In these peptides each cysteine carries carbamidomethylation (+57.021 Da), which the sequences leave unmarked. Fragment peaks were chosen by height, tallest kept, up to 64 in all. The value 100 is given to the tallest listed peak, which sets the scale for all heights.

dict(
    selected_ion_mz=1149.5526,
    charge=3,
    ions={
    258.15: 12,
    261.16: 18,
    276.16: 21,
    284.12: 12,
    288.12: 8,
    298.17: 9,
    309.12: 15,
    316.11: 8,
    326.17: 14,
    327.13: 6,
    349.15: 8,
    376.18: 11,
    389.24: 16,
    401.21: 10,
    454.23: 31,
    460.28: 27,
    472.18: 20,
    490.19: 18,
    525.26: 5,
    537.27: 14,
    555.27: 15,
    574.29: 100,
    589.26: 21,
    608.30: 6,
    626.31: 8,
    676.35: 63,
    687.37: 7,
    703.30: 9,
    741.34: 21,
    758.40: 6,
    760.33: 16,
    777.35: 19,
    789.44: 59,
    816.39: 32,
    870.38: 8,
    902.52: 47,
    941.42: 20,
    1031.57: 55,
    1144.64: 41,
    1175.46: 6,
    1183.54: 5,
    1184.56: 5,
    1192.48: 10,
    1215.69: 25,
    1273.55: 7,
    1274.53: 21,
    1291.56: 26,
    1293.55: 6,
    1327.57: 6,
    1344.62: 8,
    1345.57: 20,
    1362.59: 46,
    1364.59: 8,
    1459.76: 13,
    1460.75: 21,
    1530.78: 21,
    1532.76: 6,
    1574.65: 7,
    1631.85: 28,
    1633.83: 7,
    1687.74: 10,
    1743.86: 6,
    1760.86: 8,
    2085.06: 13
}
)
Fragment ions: y2-H2O 258.15 | y2 276.16 | APD internal 284.12 | TAD internal 288.12 | ADE internal 316.11 | PDI internal 326.17 | b3 349.15 | y3 389.24 | ITDA internal 401.21 | PDIQ internal 454.23 | y4 460.28 | b5-NH3 490.19 | PDIQT internal 555.27 | PDIQTA internal 626.31 | y6 676.35 | b8-NH3 760.33 | b8 777.35 | y7 789.44 | y8 902.52 | y9 1031.57 | y10 1144.64 | b13-NH3 1175.46 | b13 1192.48 | y11 1215.69 | b14-H2O 1273.55 | b14-NH3 1274.53 | b14 1291.56 | b15-NH3 1345.57 | b15 1362.59 | y13 1459.76 | y14 1530.78 | y15 1631.85 | y19 2085.06
Candidates: {"YGQSAGNVGDEGGVAPDIQTADEALELITDAIEK": "confident"}
Modifications: none | Formula: C146H232N38O58 | Theoretical neutral mass: 3445.6373 Da | Cleavages seen: 17 of 33 | Order taken from the database: Y1-Q3, S4-V8, G9-G13, P16-Q19, D22-E23, T29-D30, E33-K34

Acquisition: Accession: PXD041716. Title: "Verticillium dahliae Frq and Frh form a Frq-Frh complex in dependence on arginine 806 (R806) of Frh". The sample was sourced from Verticillium dahliae JR2. The sample: strain: JR2; material: mycelium; medium: simulated xylem medium; time: 2 days; extract: GFP pull-down eluate. Protein digestion was performed with trypsin. Spectra from Q Exactive HF. Fragment peaks have been charge-reduced to 1+ wherever their charge could be determined.